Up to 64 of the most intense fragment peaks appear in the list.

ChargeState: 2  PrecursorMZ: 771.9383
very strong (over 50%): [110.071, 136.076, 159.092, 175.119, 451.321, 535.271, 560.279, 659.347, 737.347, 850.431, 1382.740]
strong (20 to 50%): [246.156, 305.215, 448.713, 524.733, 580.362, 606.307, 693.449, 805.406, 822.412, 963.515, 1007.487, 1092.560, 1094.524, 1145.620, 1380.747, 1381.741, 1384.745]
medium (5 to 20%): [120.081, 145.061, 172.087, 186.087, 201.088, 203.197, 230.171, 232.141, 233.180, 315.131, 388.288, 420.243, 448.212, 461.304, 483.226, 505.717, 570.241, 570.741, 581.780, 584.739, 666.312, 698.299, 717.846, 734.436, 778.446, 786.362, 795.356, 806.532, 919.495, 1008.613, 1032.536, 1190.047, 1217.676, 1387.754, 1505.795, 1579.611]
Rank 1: [TMTpro]-DDAMLIEK[TMTpro] - almost certain, 99%
Mods: a TMTpro tag on the N-terminus and a TMTpro tag on K8; Mass error: +0.0 ppm; Backbone bonds with an ion: 7 of 7; Neutral mass: 1541.862 Da; Specificity: one end was not made by the enzyme
Peak annotations:
mz,ion
305.215,whole tag
420.243,b1
451.321,y1
535.271,b2
580.362,y2
606.307,b3
693.449,y3
737.347,b4
806.532,y4
850.431,b5
963.515,b6
1008.613,y6
1092.560,b7

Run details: The sample was taken from Mus musculus. Proteolytic enzyme: trypsin. Spectra were acquired by HCD fragmentation.